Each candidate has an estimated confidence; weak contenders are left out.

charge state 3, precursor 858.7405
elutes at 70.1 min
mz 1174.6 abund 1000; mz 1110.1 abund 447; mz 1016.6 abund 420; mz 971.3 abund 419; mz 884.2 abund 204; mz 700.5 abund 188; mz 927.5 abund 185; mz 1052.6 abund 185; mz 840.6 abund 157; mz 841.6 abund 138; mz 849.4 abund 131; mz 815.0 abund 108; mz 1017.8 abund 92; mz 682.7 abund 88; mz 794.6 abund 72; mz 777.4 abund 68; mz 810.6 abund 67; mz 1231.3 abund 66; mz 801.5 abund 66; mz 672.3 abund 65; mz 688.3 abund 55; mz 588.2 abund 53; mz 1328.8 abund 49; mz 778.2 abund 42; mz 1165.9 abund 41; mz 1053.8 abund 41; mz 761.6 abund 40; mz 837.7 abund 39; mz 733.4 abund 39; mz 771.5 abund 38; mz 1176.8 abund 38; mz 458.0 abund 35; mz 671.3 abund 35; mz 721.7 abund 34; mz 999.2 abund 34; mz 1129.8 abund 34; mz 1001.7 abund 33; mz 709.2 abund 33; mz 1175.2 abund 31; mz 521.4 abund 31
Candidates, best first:
* ILEDYSSFSVQEVSEEAKEAGEK, 90%
PTMs: none; Elemental formula: C111H172N26O44; Theoretical neutral mass: 2573.2021 Da; Bond coverage: 7 of 22; Precursor neutral mass: 2573.200 Da
Peak identities: 1174.6: y21++, 1110.1: y20++, 971.3: y18++, 884.2: y16++, 927.5: y17++ or a8, 1052.6: y19++, 810.6: y15++, 1231.3: y22++, 801.5: y15-H2O++

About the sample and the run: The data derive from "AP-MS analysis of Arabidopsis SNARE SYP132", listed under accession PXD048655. The sample was prepared from Arabidopsis thaliana. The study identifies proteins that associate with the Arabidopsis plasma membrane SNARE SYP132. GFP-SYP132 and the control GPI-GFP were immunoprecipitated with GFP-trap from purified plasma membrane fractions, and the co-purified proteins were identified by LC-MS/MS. Recorded for this sample: material: plasma membrane fraction, GFP-trap co-immunoprecipitate. For digestion, trypsin was used. The fragmentation method was CID, and the measurements were made on LTQ Orbitrap Elite. The fragment scans are low resolution (about ±0.5 m/z).